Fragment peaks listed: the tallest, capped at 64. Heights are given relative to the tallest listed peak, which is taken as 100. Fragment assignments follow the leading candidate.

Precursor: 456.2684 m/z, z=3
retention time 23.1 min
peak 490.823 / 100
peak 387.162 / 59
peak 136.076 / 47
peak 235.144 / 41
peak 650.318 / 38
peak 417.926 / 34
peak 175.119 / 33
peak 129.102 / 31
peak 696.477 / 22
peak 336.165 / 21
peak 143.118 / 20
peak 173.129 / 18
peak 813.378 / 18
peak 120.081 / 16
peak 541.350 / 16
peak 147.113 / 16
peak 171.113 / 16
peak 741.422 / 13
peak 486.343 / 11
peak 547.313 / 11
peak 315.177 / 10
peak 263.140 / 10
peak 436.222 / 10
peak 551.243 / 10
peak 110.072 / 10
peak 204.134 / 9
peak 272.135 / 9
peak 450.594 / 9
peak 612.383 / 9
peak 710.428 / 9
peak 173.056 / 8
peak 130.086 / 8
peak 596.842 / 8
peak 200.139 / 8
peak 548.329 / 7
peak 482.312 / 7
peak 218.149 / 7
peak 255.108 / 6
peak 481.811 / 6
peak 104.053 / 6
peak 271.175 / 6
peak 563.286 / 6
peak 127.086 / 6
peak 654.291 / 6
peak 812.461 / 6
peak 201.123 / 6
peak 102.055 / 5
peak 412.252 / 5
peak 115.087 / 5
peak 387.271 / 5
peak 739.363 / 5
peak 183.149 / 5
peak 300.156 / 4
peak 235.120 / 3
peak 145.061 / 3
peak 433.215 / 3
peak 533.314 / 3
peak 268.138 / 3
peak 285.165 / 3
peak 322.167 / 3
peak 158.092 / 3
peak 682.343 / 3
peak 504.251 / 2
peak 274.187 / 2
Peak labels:
175.119  y1
274.187  y2
387.271  y3
486.343  y4
696.477  y6
490.823  y8 2+
417.926  y10 3+
272.135  b2
387.162  b3
336.165  b5 2+
547.313  b9 2+
596.842  b10 2+
158.092  y1-NH3
482.312  y8-NH3 2+
255.108  b2-NH3
654.291  b5-NH3
450.594  parent-NH3 3+
Putative peptide: DRDQRPIVIVR (confident, 99%)
PTMs: none
Chemical formula: C58H103N21O17
Mass error: -0.5 ppm
Intensity explained: 41%
Backbone bonds with an ion: 8 of 10
Source protein: Uncharacterized protein (FRAAL4215, Q0RI15)
Measured neutral mass: 1365.783 Da
Residues the ladder does not order: Q4-R5, P6-I7

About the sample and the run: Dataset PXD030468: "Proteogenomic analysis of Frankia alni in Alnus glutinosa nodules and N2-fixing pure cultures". Material from Frankia alni was analysed. Experimental condition: strain: ACN14a. Digest: trypsin. For these measurements the instrument was Q Exactive HF.